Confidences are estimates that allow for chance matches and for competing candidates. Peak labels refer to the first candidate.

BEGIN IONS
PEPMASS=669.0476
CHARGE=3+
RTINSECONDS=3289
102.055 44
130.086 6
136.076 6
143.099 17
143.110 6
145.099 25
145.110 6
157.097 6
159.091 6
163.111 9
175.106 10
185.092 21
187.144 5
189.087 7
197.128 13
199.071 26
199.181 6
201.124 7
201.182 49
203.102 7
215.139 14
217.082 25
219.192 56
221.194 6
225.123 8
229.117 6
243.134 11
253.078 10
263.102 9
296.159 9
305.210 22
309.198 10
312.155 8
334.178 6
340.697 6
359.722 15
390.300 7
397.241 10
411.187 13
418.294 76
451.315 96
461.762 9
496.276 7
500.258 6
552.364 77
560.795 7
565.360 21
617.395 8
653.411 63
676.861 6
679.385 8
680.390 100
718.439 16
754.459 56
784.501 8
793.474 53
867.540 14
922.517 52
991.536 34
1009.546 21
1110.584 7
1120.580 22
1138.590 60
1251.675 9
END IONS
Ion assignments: 451.315 -> y1, 552.364 -> y2, 653.411 -> y3, 754.459 -> y4, 867.540 -> y5, 418.294 -> b1, 565.360 -> b2, 680.390 -> b3, 793.474 -> b4, 922.517 -> b5, 1009.546 -> b6, 1138.590 -> b7, 1251.675 -> b8, 991.536 -> b6-H2O, 1120.580 -> b7-H2O, 390.300 -> a1, 175.106 -> internal-TT-CO, 185.092 -> internal-TT-H2O, 187.144 -> internal-LT-CO, 189.087 -> internal-ES-CO, 197.128 -> internal-LT-H2O, 199.071 -> internal-ES-H2O, 201.124 -> internal-DL-CO, 203.102 -> internal-TT, 215.139 -> internal-LT, 217.082 -> internal-ES, 225.123 -> internal-LE-H2O, 229.117 -> internal-DL, 243.134 -> internal-LE, 263.102 -> internal-FD, 102.055 -> imm. E, 305.210 -> cleaved tag
Best match: (itraq8)-IFDLESELTTTK(itraq8)
Conf.: 99%
Mods: an iTRAQ 8-plex tag on the N-terminus and an iTRAQ 8-plex tag on K12 | Molecular formula: C76[13C]14H149N19[15N]2O29 | Explained intensity: 73% | Bond coverage: 11 of 11 | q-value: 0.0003 | From protein: Protein lava lamp (C7M84_006268, A0A423TFB8) | Residues: 445-456 | Precursor neutral mass: 2004.121 Da

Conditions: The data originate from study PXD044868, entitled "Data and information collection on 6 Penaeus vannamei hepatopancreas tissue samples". The specimen is from Penaeus vannamei. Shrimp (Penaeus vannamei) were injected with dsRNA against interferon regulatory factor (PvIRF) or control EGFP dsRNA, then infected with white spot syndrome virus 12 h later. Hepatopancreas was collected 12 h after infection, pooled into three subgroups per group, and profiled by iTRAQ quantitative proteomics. Sample details: material: hepatopancreas; treatment: white spot syndrome virus infection; time: 12 h post infection. Proteins were cut into peptides with trypsin. MS instrument: Q Exactive HF.